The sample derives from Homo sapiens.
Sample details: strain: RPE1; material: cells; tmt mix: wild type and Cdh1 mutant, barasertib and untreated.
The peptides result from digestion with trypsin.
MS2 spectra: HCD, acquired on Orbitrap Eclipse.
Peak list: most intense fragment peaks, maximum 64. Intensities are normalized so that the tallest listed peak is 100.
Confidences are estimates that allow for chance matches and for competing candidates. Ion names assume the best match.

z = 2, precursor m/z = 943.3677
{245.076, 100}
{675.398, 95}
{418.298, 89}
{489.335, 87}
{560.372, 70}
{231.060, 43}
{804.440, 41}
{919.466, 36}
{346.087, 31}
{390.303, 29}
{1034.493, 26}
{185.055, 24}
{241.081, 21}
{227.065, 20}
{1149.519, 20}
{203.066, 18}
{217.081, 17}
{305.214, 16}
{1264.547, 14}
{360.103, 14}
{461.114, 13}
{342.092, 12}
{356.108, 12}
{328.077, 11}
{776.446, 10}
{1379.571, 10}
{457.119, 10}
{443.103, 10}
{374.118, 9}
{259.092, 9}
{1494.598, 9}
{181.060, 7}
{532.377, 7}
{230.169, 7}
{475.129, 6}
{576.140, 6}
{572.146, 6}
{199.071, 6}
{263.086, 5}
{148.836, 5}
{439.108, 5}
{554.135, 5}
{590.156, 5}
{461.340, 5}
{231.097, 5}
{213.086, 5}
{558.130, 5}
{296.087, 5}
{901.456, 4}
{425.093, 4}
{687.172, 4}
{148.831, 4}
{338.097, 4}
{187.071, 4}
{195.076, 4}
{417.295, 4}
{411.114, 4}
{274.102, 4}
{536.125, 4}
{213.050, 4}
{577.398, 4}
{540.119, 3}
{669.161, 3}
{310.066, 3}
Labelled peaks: 263.086 = y2, 418.298 = b1, 489.335 = b2, 560.372 = b3, 675.398 = b4, 804.440 = b5, 919.466 = b6, 1034.493 = b7, 1149.519 = b8, 1264.547 = b9, 1379.571 = b10, 1494.598 = b11, 245.076 = y2-H2O, 374.118 = y3-H2O, 901.456 = b6-H2O, 390.303 = a1, 461.340 = a2, 532.377 = a3, 776.446 = a5, 187.071 = int. AD, 203.066 = int. DD-CO, 231.060 = int. DD, 231.097 = int. EE-CO, 241.081 = int. EE-H2O, 259.092 = int. EE, 342.092 = int. DED-H2O, 346.087 = int. DDD, 360.103 = int. DED, 461.114 = int. DDDD, 475.129 = int. DEDD, 305.214 = tag ion
Candidate peptides:
1) [TMTpro]-LAADEDDDDDDEED	high, 99%
Modified residues: a TMTpro tag on the N-terminus
Monoisotopic mass: 1884.7193 Da
Precursor error: +0.8 ppm
Intensity explained: 80%
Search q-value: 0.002
Species: Homo sapiens
Peptide ends: one end was not made by the enzyme